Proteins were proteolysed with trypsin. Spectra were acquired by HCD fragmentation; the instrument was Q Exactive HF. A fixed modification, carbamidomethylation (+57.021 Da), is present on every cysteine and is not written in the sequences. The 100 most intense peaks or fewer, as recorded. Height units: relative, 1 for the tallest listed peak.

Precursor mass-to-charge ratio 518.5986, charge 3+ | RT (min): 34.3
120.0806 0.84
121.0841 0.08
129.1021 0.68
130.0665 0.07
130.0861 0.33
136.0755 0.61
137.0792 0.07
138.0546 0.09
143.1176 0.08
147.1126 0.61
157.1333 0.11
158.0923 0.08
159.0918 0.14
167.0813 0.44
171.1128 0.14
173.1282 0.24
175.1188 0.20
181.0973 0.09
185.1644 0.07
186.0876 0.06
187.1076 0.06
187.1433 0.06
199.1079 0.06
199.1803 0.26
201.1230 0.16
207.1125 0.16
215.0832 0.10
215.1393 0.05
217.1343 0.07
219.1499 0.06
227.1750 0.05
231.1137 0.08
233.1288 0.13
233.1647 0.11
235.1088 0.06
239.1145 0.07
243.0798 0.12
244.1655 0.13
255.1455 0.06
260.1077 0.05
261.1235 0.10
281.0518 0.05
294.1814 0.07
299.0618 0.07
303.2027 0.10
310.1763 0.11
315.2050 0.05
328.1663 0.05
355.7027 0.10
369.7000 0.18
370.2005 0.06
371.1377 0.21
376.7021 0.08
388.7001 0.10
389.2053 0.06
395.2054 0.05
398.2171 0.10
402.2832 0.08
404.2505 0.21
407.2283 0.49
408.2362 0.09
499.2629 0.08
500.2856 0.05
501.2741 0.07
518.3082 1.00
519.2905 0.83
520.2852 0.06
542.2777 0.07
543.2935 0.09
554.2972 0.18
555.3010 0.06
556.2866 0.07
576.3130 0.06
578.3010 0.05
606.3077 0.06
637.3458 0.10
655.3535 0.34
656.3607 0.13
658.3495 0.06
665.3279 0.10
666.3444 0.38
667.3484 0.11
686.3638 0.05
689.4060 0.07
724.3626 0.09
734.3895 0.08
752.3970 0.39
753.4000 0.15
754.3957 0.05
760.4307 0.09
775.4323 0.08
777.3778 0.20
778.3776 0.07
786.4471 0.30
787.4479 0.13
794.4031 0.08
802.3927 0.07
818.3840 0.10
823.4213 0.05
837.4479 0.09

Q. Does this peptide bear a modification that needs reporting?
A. Yes. To report: oxidation on M7.

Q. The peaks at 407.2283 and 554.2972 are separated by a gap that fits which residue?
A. The peaks are 147.0689 apart, matching phenylalanine (F) with residue mass 147.0684.

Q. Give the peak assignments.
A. 147.1126 y(1) +K, 310.1763 y(2) +Y, 407.2283 y(3) +P, 554.2972 y(4) +F, 752.3970 y(6) +PT, 376.7021 y(6)^2+, 398.2171 b(3) +LFH, 499.2629 b(4) +T, 655.3535 b(6) +VG, 802.3927 b(7) +M[+15.9949], 129.1021 y(1)-18, 130.0861 y(1)-17, 734.3895 y(6)-18, 637.3458 b(6)-18, 233.1647 a(2), 395.2054 int HTVG, 120.0806 imm. F, 136.0755 imm. Y, 121.0841 imm. F isotope, 137.0792 imm. Y isotope, 555.3010 y(4) isotope, 656.3607 b(6) isotope, 753.4000 y(6) isotope

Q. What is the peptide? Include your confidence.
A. LFHTVGM[+15.9949]PTFPYK
Estimated confidence: secure
Lower-ranked matches: none

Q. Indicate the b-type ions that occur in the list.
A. b3, b4, b6 and b7.